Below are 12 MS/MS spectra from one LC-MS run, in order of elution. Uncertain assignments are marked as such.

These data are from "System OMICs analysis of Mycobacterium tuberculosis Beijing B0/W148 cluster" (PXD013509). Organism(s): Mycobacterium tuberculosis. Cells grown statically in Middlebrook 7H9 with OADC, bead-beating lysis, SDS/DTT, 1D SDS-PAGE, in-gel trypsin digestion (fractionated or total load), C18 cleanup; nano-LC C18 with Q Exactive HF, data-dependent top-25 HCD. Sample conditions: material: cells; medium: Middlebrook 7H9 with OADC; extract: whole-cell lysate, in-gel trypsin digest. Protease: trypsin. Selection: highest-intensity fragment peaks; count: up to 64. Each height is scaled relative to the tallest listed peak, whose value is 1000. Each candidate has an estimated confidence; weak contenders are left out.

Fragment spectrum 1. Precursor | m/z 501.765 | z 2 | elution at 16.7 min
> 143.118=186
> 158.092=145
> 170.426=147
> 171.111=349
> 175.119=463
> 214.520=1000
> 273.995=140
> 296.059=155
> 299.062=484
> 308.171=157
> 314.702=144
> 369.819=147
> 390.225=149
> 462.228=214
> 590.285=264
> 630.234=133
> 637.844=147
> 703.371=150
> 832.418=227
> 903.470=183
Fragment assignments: 143.118 [a2], 158.092 [y1-NH3], 171.111 [b2], 175.119 [y1], 462.228 [y4], 590.285 [y5], 703.371 [y6], 832.418 [y7], 903.470 [y8]
Ranking:
  VAELQSAER (prob. 99%)
Modified residues: none
Backbone bonds with an ion: 6 of 8
Organism: Mycobacterium tuberculosis

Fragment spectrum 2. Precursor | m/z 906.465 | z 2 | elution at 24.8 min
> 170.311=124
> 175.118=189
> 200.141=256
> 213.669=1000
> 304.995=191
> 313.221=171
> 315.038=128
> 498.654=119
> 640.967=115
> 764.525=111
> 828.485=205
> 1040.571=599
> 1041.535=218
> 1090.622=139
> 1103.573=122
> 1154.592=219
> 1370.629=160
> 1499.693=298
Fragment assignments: 175.118 [y1], 200.141 [b2], 313.221 [b3], 828.485 [y8], 1154.592 [b11], 1499.693 [y14]
Ranking:
  AKIESENPDAVANVQAR (prob. 90%)
Modified residues: none
Backbone bonds with an ion: 5 of 16
Organism: Mycobacterium tuberculosis

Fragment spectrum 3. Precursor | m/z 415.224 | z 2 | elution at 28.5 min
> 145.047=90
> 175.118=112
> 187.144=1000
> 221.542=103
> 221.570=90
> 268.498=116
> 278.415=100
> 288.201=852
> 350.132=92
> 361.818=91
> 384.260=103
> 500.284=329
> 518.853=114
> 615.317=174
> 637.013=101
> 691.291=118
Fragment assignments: 175.118 [y1], 187.144 [a2], 288.201 [y2], 500.284 [y4], 615.317 [y5]
Ranking:
  TLDPDIR (prob. 99%)
Modified residues: none
Backbone bonds with an ion: 4 of 6
Organism: Mycobacterium tuberculosis

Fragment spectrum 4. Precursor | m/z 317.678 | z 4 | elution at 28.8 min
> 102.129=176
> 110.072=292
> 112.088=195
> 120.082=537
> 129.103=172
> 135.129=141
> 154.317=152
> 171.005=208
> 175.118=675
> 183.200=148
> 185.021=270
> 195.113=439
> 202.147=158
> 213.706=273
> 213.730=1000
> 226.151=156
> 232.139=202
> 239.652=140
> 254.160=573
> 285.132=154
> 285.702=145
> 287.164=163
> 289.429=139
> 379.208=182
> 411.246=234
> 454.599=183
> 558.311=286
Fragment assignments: 110.072 [imm H], 112.088 [imm R-NH3], 120.082 [imm F], 175.118 [y1], 254.160 [b2], 411.246 [y3], 558.311 [y4]
Ranking:
  RPIDEVFHVR (prob. 90%)
Modified residues: none
Backbone bonds with an ion: 4 of 9
Organism: Mycobacterium tuberculosis

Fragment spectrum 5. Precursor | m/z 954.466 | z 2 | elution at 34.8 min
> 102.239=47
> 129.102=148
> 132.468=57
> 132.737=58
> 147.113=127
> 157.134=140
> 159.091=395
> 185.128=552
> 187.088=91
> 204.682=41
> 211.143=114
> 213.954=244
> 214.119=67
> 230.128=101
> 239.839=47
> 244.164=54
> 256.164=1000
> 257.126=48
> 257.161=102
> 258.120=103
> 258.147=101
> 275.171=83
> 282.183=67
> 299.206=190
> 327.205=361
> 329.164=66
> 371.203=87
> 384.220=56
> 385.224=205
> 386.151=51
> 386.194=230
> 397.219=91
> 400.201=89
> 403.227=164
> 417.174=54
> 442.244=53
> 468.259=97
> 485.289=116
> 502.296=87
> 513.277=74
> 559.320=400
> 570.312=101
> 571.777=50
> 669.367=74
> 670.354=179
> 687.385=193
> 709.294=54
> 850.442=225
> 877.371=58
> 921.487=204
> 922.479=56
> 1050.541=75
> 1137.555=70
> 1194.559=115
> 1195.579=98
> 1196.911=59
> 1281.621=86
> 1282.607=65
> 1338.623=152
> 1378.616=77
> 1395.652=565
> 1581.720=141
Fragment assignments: 129.102 [y1-H2O], 147.113 [y1], 157.134 [a2], 159.091 [imm W], 185.128 [b2], 214.119 [internal AAA], 256.164 [b3], 257.126 [internal QQ], 257.161 [y2-H2O], 258.147 [y2-NH3], 275.171 [y2], 299.206 [a4], 327.205 [b4], 403.227 [y3], 485.289 [a5], 502.296 [y4], 513.277 [b5], 559.320 [y5], 570.312 [b6], 670.354 [y6-NH3], 687.385 [y6], 850.442 [y7], 921.487 [y8], 1050.541 [y9], 1137.555 [y10], 1194.559 [y11], 1281.621 [y12], 1338.623 [y13], 1378.616 [y14-NH3], 1395.652 [y14], 1581.720 [y15]
Ranking:
  LAAAWGGSGSEAYQGVQQK (prob. 99%)
Modified residues: none
Backbone bonds with an ion: 17 of 18
Organism: Mycobacterium tuberculosis

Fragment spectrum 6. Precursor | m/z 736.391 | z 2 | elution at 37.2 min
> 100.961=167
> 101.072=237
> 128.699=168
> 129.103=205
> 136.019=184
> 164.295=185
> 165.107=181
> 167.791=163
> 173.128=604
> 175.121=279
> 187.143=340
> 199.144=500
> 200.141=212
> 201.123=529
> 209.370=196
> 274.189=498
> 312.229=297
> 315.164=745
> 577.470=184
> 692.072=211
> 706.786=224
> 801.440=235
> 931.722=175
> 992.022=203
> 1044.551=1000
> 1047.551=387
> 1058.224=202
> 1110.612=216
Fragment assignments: 173.128 [a2], 175.121 [y1], 201.123 [b2], 274.189 [y2], 315.164 [b3], 1044.551 [y10]
Ranking:
  TVNLPATATVDDVR (prob. 90%)
Modified residues: none
Backbone bonds with an ion: 5 of 13
Organism: Mycobacterium tuberculosis

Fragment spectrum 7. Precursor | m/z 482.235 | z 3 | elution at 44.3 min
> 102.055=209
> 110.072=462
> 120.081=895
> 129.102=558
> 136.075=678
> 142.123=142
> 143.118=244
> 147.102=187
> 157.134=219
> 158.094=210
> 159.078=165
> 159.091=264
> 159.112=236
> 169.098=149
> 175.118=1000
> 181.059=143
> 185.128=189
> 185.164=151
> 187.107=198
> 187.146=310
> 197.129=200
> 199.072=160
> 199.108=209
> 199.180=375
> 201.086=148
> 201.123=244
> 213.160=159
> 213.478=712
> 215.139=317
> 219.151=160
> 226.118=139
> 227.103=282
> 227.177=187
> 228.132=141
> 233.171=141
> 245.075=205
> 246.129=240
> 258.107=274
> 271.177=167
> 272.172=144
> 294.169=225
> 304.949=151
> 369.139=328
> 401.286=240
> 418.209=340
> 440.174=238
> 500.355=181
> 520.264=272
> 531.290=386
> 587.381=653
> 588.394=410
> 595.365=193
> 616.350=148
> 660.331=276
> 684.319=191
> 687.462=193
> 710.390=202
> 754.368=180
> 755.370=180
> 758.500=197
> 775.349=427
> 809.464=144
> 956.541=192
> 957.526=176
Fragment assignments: 102.055 [a1], 158.094 [y1-NH3], 175.118 [y1], 201.086 [b2], 258.107 [internal AAD], 369.139 [b4-H2O], 418.209 [y3], 440.174 [b5-H2O], 531.290 [y4], 660.331 [y5], 775.349 [y6]
Ranking:
  EAADAVLDEINER (prob. 99%)
Modified residues: none
Backbone bonds with an ion: 6 of 12
Organism: Mycobacterium tuberculosis

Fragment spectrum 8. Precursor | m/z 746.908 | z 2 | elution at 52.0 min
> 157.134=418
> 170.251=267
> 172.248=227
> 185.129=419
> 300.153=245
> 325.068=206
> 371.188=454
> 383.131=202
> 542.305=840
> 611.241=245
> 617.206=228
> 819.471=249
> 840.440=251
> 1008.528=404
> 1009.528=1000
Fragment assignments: 157.134 [a2], 185.129 [b2], 300.153 [internal LAD], 371.188 [b4], 542.305 [y5], 1009.528 [y10]
Ranking:
  ALADIPGVVDPQAAR (prob. 90%)
Modified residues: none
Backbone bonds with an ion: 4 of 14
Organism: Mycobacterium tuberculosis

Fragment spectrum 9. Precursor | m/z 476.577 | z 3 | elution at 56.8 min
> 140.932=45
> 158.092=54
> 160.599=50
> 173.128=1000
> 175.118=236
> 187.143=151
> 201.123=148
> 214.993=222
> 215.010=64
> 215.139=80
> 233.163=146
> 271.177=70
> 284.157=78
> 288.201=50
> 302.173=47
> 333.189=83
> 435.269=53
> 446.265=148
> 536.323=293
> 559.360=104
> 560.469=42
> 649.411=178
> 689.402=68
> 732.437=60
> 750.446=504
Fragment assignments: 158.092 [y1-NH3], 175.118 [y1], 271.177 [y5-H2O++], 333.189 [y3], 446.265 [y4], 559.360 [y5]
Ranking:
  YNGEEYLILSAR (prob. 90%)
Modified residues: none
Backbone bonds with an ion: 4 of 11
Organism: Mycobacterium tuberculosis
Likely co-fragmented peptide: SITLTFIR/2 at m/z 475.79, with 201.123 [b2], 288.201 [y2], 302.173 [b3], 435.269 [y3], 536.323 [y4], 750.446 [y6]

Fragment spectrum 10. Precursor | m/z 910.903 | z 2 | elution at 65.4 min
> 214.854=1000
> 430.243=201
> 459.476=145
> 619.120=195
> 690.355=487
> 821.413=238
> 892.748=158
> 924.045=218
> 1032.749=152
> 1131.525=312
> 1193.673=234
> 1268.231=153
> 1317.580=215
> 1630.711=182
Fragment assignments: 430.243 [y4], 690.355 [y6], 821.413 [y7], 1131.525 [y9], 1317.580 [y11]
Ranking:
  LGSDMGEFYMPYPGTR (prob. 90%)
Modified residues: none
Backbone bonds with an ion: 5 of 15
Organism: Mycobacterium tuberculosis

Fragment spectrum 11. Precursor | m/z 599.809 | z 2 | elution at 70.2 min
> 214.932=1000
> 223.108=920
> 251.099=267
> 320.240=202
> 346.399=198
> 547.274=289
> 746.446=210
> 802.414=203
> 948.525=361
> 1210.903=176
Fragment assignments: 223.108 [a2], 251.099 [b2], 746.446 [y6], 948.525 [y8]
Ranking:
  SYSDFPTILR (prob. 60%)

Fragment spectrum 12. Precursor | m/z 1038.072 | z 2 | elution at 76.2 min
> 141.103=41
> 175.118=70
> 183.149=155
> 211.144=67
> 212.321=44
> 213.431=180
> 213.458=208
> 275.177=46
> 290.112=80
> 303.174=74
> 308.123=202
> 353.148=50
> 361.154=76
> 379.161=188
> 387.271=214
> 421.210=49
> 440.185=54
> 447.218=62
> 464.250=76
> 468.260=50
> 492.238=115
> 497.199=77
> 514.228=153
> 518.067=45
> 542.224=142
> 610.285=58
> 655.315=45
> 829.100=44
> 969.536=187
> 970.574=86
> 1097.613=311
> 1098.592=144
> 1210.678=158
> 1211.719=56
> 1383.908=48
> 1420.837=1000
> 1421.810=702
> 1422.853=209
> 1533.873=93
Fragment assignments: 175.118 [y1], 183.149 [internal IP-CO], 211.144 [internal IP], 290.112 [internal YSG-H2O], 308.123 [internal YSG], 361.154 [b4-H2O], 379.161 [b4], 387.271 [y3], 421.210 [internal SGYI], 468.260 [internal APWL], 514.228 [a5], 542.224 [b5], 655.315 [b6], 969.536 [y8], 1097.613 [y10], 1210.678 [y11], 1420.837 [y13]
Ranking:
  AYSGYIPILGAPWLADLVR (prob. 90%)
Modified residues: none
Backbone bonds with an ion: 8 of 18